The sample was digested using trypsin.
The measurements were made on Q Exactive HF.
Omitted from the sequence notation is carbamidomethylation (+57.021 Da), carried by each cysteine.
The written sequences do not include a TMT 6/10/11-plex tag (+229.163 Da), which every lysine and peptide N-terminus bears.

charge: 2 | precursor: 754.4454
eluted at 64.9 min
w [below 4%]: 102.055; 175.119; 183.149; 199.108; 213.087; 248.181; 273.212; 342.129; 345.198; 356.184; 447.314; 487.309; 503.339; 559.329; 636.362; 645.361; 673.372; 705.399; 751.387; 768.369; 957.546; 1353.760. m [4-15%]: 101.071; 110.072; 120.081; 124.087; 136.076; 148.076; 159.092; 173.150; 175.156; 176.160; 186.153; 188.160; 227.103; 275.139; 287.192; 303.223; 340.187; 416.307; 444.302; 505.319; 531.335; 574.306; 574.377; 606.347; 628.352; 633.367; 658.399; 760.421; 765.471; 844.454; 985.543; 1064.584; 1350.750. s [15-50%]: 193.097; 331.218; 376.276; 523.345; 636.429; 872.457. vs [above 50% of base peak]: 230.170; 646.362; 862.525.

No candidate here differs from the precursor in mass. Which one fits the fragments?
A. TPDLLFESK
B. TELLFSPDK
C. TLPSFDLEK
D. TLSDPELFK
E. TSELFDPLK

The answer is D, TLSDPELFK. b and y ions matched to peaks: 2 for A, 2 for B, 5 for C, 12 for D and 2 for E.

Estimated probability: 99%
Marked peaks: 230.170 intact tag, 646.362 b4, 862.525 y5, 376.276 y1, 331.218 b1, 523.345 y2, 636.429 y3, 872.457 b6, 444.302 b2, 303.223 a1, 227.103 int(PE), 531.335 b3, 120.081 F immonium, 340.187 int(PEL), 628.352 b4-H2O, 416.307 a2, 985.543 b7, 765.471 y4, 1064.584 y7, 199.108 int(PE-CO), 102.055 E immonium, 957.546 a7, 213.087 int(DP), 342.129 int(DPE), 503.339 a3